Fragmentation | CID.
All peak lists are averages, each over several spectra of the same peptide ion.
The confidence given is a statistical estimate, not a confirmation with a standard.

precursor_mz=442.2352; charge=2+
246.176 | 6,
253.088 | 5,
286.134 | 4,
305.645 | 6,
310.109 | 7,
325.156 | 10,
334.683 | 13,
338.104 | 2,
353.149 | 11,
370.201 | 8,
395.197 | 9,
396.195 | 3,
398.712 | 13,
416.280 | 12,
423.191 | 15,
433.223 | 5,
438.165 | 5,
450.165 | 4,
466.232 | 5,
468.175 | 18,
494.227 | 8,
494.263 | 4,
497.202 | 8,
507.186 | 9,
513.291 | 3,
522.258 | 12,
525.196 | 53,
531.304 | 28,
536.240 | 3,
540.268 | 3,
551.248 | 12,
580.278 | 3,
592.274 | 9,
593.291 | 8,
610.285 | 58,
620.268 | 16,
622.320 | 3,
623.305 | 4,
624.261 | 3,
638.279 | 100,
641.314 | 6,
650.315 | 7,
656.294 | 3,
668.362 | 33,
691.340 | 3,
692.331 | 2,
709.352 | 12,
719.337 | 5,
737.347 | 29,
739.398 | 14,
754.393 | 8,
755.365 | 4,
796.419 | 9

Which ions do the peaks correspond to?
b7 (638.279), a7 (610.285), b6 (525.196), y6 (668.362), b8 (737.347), y5 (531.304), b5 (468.175), b7-H2O (620.268), int(HDGL) (423.191), y7 (739.398), y8^2+ (398.712), y6^2+ (334.683), a8 (709.352), y4 (416.280), b4 (353.149), a4 (325.156), y8 (796.419), b6-H2O (507.186), y7^2+ (370.201), a6 (497.202), int(HDG) (310.109), y2 (246.176), b8-H2O (719.337), prec-H2O^2+ (433.223), int(HD) (253.088), int(DGL) (286.134), b5-H2O (450.165), y5-H2O (513.291)

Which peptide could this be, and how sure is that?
{"SGAHDGLVK": 0.99}